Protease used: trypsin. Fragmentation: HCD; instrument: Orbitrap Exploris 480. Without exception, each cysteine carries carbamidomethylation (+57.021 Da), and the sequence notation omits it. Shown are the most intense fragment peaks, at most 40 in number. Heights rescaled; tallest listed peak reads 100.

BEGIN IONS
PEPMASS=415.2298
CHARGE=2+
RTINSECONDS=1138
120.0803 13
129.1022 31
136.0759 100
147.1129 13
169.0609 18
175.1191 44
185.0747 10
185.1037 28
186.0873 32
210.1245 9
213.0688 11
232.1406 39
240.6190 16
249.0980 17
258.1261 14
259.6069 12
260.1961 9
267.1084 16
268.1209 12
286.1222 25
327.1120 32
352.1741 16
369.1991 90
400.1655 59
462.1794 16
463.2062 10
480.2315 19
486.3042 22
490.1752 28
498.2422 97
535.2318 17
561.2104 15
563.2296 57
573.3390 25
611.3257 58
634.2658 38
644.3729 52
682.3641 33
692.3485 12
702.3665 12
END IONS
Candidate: unknown
Measured neutral mass: 828.445 Da